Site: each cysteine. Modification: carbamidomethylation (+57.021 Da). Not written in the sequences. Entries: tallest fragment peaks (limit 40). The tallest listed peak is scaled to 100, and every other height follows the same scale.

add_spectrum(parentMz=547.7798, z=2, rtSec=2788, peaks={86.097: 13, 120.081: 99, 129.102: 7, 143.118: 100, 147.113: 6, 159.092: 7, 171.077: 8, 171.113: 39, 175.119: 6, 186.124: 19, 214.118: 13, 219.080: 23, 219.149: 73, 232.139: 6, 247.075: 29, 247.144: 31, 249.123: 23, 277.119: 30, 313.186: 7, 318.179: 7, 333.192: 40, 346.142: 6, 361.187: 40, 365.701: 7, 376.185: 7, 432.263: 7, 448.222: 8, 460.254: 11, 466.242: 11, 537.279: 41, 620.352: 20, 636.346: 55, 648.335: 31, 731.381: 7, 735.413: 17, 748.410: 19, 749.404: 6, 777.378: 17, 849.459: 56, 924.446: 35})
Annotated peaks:
- 120.08: imm(F)
- 129.10: y1-H2O
- 143.12: a2
- 147.11: y1
- 159.09: imm(W)
- 171.11: b2
- 318.18: b3
- 333.19: y2
- 376.19: int(VFE)
- 448.22: y3
- 648.34: y5
- 777.38: y6
- 924.45: y7
Peptide call: AVFEVTDWK [99%]
Elemental formula: C52H75N11O15; Precursor error: +0.6 ppm; Explained intensity: 41%; Bond coverage: 6 of 8; Protein: Uncharacterized protein (PSYICH_LOCUS8312, A0A9P0CSY9); Location: 80-88
Probably co-isolated: FVNVVASFGR, 2+, precursor 548.30. Ions: y1 175.12, y2 232.14, b2 247.14, b3 361.19, b4 460.25, y4 466.24, y5 537.28, y6 636.35, y7 735.41, y8 849.46

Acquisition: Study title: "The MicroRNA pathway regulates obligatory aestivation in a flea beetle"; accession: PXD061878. Species sampled: Psylliodes chrysocephalus. Digestion enzyme: trypsin. Measured on Q Exactive (HCD).